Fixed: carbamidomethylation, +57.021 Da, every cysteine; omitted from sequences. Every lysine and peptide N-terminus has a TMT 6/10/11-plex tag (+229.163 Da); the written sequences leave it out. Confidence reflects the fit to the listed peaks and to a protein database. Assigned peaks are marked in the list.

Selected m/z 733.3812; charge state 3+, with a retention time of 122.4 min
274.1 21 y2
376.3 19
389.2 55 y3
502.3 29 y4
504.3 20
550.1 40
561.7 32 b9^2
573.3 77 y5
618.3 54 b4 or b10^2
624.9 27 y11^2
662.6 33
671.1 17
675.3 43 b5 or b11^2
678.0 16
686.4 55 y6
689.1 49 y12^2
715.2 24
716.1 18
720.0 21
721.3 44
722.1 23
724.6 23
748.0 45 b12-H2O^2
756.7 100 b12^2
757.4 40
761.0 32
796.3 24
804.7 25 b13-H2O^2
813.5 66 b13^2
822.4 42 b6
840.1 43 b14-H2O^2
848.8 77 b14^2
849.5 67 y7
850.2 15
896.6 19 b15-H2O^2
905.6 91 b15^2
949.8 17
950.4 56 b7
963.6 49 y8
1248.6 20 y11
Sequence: ETSAGFQN[Deamidated]GLNYIAIDVR
Estimated probability: 0.95
Could also be: none
Mods: deamidation on N8; Molecular formula: C94[13C]4H153N24[15N]O32; Calculated monoisotopic mass: 2197.1218 Da; Error: -0.0 ppm; Protein: Insulin receptor substrate 2 (IRS2, Q9Y4H2); Location: 1242-1259

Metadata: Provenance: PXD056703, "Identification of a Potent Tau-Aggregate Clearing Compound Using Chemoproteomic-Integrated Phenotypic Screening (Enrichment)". The sample originates from Homo sapiens. Live SH-SY5Y cells treated with probe (5 µM) ± competitor (25 µM) 30 min; lysis, CuAAC click to biotin-azide, MeOH/CHCl3 precipitation, reduction/alkylation, streptavidin enrichment, on-bead trypsin digestion, TMT labelling, fractionation; Orbitrap Fusion Lumos. The sample: strain: SH-SY5Y; material: cell lysate; extract: streptavidin enrichment of probe-labelled proteins. Proteolysis: trypsin. Acquisition details: instrument Orbitrap Fusion Lumos, fragmentation CID. The fragment scans are low resolution (about ±0.5 m/z).